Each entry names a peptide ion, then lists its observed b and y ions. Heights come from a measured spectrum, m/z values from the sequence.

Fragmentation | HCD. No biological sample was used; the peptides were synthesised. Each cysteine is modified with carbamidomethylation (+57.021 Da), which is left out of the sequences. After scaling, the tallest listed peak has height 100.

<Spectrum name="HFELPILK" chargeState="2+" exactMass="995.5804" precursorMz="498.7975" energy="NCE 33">
<mz>712.460 583.418 470.334 373.281 260.197 147.113</mz>
<h>39.0 14.1 100.0 5.4 11.4 12.2</h>
<ann>"y(6)" "y(5)" "y(4)" "y(3)" "y(2)" "y(1)"</ann>
</Spectrum>

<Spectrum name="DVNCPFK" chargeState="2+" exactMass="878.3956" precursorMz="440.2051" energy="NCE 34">
<mz>764.376 665.308 551.265 489.176 391.234 333.157 329.146 294.181 276.136 215.103 147.113</mz>
<h>1.4 63.2 23.3 1.3 100.0 1.5 3.0 20.5 9.0 17.3 28.9</h>
<ann>"y(6)" "y(5)" "y(4)" "b(4)" "y(3)" "y(5) 2+" "b(3)" "y(2)" "y(4) 2+" "b(2)" "y(1)"</ann>
</Spectrum>

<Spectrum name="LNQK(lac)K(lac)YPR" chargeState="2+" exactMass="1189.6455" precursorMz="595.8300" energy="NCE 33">
<mz>1077.569 963.526 835.467 756.425 635.351 556.309 539.288 482.267 435.235 418.237 356.193 272.172 228.134 175.119</mz>
<h>30.5 81.3 88.3 3.1 100.0 9.1 13.4 2.9 69.8 3.9 15.5 87.3 34.1 48.5</h>
<ann>"y(7)" "y(6)" "y(5)" "b(5)" "y(4)" "b(4)" "y(7) 2+" "y(6) 2+" "y(3)" "y(5) 2+" "b(3)" "y(2)" "b(2)" "y(1)"</ann>
</Spectrum>

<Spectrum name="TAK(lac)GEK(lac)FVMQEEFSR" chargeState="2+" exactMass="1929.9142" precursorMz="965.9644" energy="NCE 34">
<mz>1758.837 1558.721 1501.699 1372.657 1172.541 1025.472 926.404 795.363 759.388 667.305 559.272 538.262 430.230 409.219 373.208 262.151 175.119 173.092</mz>
<h>5.6 90.9 21.9 56.7 99.2 71.8 100.0 33.4 7.0 28.4 5.6 26.0 9.2 25.3 46.4 12.8 26.8 8.5</h>
<ann>"y(13)" "y(12)" "y(11)" "y(10)" "y(9)" "y(8)" "y(7)" "y(6)" "b(6)" "y(5)" "b(5)" "y(4)" "b(4)" "y(3)" "b(3)" "y(2)" "y(1)" "b(2)"</ann>
</Spectrum>

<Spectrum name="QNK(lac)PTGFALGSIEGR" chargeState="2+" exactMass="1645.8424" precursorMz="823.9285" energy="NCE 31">
<mz>1415.717 1404.748 1204.632 1173.590 1107.579 1006.532 949.510 845.415 802.442 759.899 731.405 708.362 702.878 698.347 618.321 602.820 561.299 554.293 475.259 474.267 443.225 366.206 361.183 232.140 175.119</mz>
<h>0.4 14.0 100.0 1.3 5.2 21.4 7.6 1.9 24.4 0.3 18.9 0.4 17.1 5.2 33.6 17.5 2.3 0.7 7.1 11.2 44.4 0.3 7.1 17.9 21.5</h>
<ann>"b(13)" "y(13)" "y(12)" "b(11)" "y(11)" "y(10)" "y(9)" "b(7)" "y(8)" "y(14) 2+" "y(7)" "b(13) 2+" "y(13) 2+" "b(6)" "y(6)" "y(12) 2+" "y(5)" "y(11) 2+" "y(9) 2+" "y(4)" "b(3)" "y(7) 2+" "y(3)" "y(2)" "y(1)"</ann>
</Spectrum>

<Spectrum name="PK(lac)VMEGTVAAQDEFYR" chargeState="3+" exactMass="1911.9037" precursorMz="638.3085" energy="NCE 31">
<mz>1256.591 1199.569 1098.521 1056.539 999.453 985.502 928.416 914.465 857.379 815.397 788.372 729.320 714.349 657.328 614.293 549.764 528.773 528.285 493.255 485.251 457.736 429.193 408.202 397.245 357.678 338.182 329.167 298.176 264.646 243.129 175.119</mz>
<h>2.2 0.7 4.7 1.3 86.5 5.3 79.8 14.4 79.3 66.0 8.0 100.0 36.3 22.5 44.3 1.1 4.8 22.0 28.1 26.9 14.6 8.2 28.0 42.6 2.0 17.7 12.2 35.0 2.1 3.2 46.4</h>
<ann>"y(11)" "y(10)" "y(9)" "b(10)" "y(8)" "b(9)" "y(7)" "b(8)" "y(6)" "b(7)" "b(14) 2+" "y(5)" "b(6)" "b(5)" "y(4)" "y(9) 2+" "b(10) 2+" "b(4)" "b(9) 2+" "y(3)" "b(8) 2+" "y(6) 2+" "b(7) 2+" "b(3)" "b(6) 2+" "y(2)" "b(5) 2+" "b(2)" "b(4) 2+" "y(3) 2+" "y(1)"</ann>
</Spectrum>

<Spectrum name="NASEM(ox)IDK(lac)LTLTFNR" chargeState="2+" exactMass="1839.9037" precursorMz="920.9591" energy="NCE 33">
<mz>1655.831 1568.799 1439.756 1292.721 1179.637 1064.610 864.494 777.308 751.410 662.281 650.362 549.197 537.278 436.230 402.162 289.162 273.119 186.087 175.119</mz>
<h>4.7 6.9 9.6 48.9 100.0 58.8 67.5 3.1 94.2 5.9 40.1 13.9 67.3 31.5 9.8 19.9 11.1 34.3 33.6</h>
<ann>"y(13)" "y(12)" "y(11)" "y(10)" "y(9)" "y(8)" "y(7)" "b(7)" "y(6)" "b(6)" "y(5)" "b(5)" "y(4)" "y(3)" "b(4)" "y(2)" "b(3)" "b(2)" "y(1)"</ann>
</Spectrum>

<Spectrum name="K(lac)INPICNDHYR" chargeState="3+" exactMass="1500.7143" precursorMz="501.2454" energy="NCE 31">
<mz>798.418 704.311 651.306 638.387 590.268 537.743 525.303 475.241 428.250 352.659 338.182 314.207 263.155 238.124 175.119</mz>
<h>1.4 69.0 4.1 9.7 27.8 4.9 20.1 100.0 84.6 10.0 39.6 63.3 2.1 16.0 71.1</h>
<ann>"b(6)" "y(5)" "y(10) 2+" "b(5)" "y(4)" "y(8) 2+" "b(4)" "y(3)" "b(3)" "y(5) 2+" "y(2)" "b(2)" "b(4) 2+" "y(3) 2+" "y(1)"</ann>
</Spectrum>

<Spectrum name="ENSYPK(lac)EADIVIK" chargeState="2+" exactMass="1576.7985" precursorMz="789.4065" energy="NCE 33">
<mz>1334.720 1247.688 1084.625 987.572 787.456 658.413 624.348 587.376 542.816 472.349 359.265 331.125 260.197 244.093 147.113</mz>
<h>4.9 7.7 100.0 13.3 16.8 12.2 3.8 6.6 52.7 15.8 8.4 30.5 17.6 27.8 21.8</h>
<ann>"y(11)" "y(10)" "y(9)" "y(8)" "y(7)" "y(6)" "y(10) 2+" "y(5)" "y(9) 2+" "y(4)" "y(3)" "b(3)" "y(2)" "b(2)" "y(1)"</ann>
</Spectrum>

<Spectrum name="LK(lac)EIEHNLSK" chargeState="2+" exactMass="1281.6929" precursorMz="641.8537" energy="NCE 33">
<mz>1169.616 1136.595 1049.563 969.500 936.479 840.457 822.436 727.373 598.331 585.312 556.334 468.743 461.272 443.250 411.721 347.229 314.207 234.145 147.113</mz>
<h>20.7 6.7 11.4 100.0 20.2 44.1 11.7 33.7 31.9 44.7 3.6 15.9 17.1 38.3 2.9 6.9 57.4 28.5 24.2</h>
<ann>"y(9)" "b(9)" "b(8)" "y(8)" "b(7)" "y(7)" "b(6)" "y(6)" "y(5)" "y(9) 2+" "b(4)" "b(7) 2+" "y(4)" "b(3)" "b(6) 2+" "y(3)" "b(2)" "y(2)" "y(1)"</ann>
</Spectrum>

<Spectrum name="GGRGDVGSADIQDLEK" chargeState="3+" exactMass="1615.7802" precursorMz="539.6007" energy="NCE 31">
<mz>1075.527 1018.505 985.470 931.473 872.386 860.436 757.359 745.409 686.322 645.315 632.325 599.290 542.268 538.267 509.756 504.266 493.239 466.240 443.200 436.696 389.239 379.183 373.208 343.664 328.173 316.666 276.155 271.638 271.151 147.113 115.050</mz>
<h>1.3 2.4 8.0 23.2 66.5 100.0 28.9 63.2 56.8 3.1 88.8 55.7 35.9 0.5 2.6 54.3 10.4 1.1 41.8 7.8 26.9 7.5 16.0 16.1 2.5 3.6 21.8 2.9 8.5 61.0 0.7</h>
<ann>"y(10)" "y(9)" "b(11)" "y(8)" "b(10)" "y(7)" "b(9)" "y(6)" "b(8)" "y(12) 2+" "y(5)" "b(7)" "b(6)" "y(10) 2+" "y(9) 2+" "y(4)" "b(11) 2+" "y(8) 2+" "b(5)" "b(10) 2+" "y(3)" "b(9) 2+" "y(6) 2+" "b(8) 2+" "b(4)" "y(5) 2+" "y(2)" "b(6) 2+" "b(3)" "y(1)" "b(2)"</ann>
</Spectrum>